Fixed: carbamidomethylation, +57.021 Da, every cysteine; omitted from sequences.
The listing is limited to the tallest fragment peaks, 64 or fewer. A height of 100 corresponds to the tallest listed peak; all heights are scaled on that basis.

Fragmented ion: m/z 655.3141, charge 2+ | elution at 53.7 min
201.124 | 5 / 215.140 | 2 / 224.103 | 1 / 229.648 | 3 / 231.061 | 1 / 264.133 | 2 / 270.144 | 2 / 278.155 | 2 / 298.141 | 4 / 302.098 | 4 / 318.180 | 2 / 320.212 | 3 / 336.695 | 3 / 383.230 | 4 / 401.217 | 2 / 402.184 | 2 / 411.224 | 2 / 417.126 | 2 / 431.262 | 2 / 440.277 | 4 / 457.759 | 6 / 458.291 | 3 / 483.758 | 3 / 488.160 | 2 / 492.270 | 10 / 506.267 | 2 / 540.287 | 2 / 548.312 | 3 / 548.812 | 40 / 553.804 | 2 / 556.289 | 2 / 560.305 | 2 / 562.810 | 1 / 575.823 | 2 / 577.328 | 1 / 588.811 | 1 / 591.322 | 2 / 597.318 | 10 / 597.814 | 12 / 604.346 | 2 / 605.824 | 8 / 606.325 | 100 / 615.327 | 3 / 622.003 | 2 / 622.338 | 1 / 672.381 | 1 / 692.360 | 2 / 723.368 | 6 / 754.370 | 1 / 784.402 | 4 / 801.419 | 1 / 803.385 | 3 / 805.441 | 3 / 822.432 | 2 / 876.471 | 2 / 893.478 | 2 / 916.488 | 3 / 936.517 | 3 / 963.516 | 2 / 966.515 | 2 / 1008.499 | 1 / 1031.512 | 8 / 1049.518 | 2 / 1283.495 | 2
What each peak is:
m/z 458.291: y_3 +R[Label:13C(6)]DR[Label:13C(6)]
m/z 672.381: y_5 +VD
m/z 336.695: y_5^2+
m/z 801.419: y_6 +E
m/z 401.217: y_6^2+
m/z 457.759: y_7^2+ +L
m/z 278.155: y_2-18
m/z 440.277: y_3-18
m/z 556.289: y_4-17
m/z 784.402: y_6-17
m/z 492.270: y_8-98^2+
m/z 548.812: y_9-98^2+
m/z 298.141: b_3-98
m/z 411.224: b_4-98
m/z 754.370: b_7-98
m/z 916.488: b_8-98
m/z 1031.512: b_9-98
m/z 201.124: a_2
m/z 606.325: prec-98^2+
m/z 506.267: int EVDR[Label:13C(6)]
Putative peptide: DLS[Phospho]LEVDR[Label:13C(6)]DR[Label:13C(6)]
P(correct): 0.99
Mods: phosphorylation on S3, a heavy SILAC label on R8 and a heavy SILAC label on R10
Formula: C37[13C]12H85N16O23P
Error: +1.7 ppm
Share of listed intensity explained: 63%
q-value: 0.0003
Species: Homo sapiens

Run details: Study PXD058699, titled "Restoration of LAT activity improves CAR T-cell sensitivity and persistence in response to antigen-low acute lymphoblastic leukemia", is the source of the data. Sample origin: Homo sapiens. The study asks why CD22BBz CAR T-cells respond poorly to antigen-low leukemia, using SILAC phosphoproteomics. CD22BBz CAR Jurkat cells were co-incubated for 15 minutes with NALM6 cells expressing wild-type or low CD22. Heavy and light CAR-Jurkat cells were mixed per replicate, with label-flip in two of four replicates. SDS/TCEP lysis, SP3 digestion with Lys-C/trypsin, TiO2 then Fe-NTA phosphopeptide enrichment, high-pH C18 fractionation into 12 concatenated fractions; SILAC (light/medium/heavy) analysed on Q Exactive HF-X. Sample details: strain: Jurkat (CD22BBz CAR clone) co-incubated with NALM6; material: cells; time: 15 min co-incubation; extract: phosphopeptides (TiO2 and Fe-NTA enrichment); fraction: high pH fraction 6. Proteins were subjected to digestion with trypsin. Acquired on Q Exactive HF-X with HCD.